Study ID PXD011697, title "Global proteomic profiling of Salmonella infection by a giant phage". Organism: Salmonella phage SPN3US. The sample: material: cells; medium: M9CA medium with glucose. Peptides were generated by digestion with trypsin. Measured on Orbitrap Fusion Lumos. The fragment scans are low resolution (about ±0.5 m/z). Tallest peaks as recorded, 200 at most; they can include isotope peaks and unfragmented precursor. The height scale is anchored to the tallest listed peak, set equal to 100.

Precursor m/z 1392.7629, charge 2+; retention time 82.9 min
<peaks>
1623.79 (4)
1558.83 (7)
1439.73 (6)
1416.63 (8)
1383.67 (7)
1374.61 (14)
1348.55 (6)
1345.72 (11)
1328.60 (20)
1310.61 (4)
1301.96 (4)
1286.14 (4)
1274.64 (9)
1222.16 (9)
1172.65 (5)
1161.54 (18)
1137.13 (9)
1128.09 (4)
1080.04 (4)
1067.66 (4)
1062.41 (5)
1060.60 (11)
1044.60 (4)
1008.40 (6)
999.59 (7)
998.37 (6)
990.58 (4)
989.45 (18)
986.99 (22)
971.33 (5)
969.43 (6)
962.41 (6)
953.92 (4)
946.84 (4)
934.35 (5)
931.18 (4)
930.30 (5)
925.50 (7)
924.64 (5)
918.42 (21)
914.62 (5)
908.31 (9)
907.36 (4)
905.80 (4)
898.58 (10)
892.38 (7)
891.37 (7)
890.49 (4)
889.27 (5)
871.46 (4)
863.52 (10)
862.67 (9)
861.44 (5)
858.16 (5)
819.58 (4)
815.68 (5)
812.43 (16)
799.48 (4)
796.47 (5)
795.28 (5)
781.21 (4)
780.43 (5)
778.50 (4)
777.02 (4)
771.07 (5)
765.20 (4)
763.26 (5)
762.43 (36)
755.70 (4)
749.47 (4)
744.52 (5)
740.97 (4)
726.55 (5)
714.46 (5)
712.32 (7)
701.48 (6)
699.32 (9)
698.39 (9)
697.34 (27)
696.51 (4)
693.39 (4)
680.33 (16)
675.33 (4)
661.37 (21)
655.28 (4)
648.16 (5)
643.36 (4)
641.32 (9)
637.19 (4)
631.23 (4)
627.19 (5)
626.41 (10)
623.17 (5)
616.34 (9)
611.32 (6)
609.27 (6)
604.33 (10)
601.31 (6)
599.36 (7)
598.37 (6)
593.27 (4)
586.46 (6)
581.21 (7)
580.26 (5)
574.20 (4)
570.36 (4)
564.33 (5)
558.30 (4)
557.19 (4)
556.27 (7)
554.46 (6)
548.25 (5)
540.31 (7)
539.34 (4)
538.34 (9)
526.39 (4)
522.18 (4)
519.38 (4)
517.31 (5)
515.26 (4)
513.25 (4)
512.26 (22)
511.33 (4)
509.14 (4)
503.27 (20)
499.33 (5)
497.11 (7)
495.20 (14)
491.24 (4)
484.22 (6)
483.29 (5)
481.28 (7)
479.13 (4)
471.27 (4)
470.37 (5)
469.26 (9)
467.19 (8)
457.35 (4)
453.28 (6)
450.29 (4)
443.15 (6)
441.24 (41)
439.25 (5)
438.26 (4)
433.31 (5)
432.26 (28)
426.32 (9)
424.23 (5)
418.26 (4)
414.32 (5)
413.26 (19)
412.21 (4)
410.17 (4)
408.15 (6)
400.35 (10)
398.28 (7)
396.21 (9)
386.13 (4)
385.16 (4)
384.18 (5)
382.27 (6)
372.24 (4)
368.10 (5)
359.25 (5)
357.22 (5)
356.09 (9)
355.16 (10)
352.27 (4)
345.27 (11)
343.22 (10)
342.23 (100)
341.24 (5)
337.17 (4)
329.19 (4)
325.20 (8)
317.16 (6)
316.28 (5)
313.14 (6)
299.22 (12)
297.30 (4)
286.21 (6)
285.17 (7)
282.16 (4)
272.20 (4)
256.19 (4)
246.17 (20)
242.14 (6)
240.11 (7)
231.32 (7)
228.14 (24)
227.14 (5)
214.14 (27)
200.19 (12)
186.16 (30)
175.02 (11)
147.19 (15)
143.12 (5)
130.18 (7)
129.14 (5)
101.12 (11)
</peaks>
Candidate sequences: {"NVQVANADLTE[Methyl]AKAALTAAGVTGTASVVK": "50%", "NVQVANADLTEAK[Methyl]AALTAAGVTGTASVVK": "35%"}
Measured neutral mass: 2783.511 Da
Identified fragments, assuming the first:
y_1: 147.19
a_2: 186.16
b_2: 214.14
y_2-H2O: 228.14
y_2: 246.17
b_3-NH3: 325.20
b_3: 342.23
y_3: 345.27
a_4: 413.26
b_4-NH3: 424.23
y_4: 432.26
y_4 iso1: 433.31
b_4: 441.24
b_5-NH3: 495.20
y_5: 503.27
b_5: 512.26
b_5 iso1: 513.25
a_6: 598.37
y_6: 604.33
b_6-NH3: 609.27
b_6: 626.41
y_7-H2O: 643.36
y_7: 661.37
b_7-NH3: 680.33
b_7: 697.34
b_7 iso1: 698.39
y_8: 762.43
y_8 iso1: 763.26
b_8-NH3: 795.28
b_8: 812.43
y_9: 861.44
b_18^2: 898.58
b_9-H2O: 907.36
b_9-NH3: 908.31
y_10: 918.42
b_9: 925.50
y_21^2: 986.99
y_11: 989.45
y_11 iso1: 990.58
b_10-H2O: 1008.40
y_12: 1060.60
y_24^2: 1137.13
y_13: 1161.54
y_26^2: 1222.16
y_14: 1274.64
y_15: 1345.72
b_14: 1439.73
b_16: 1623.79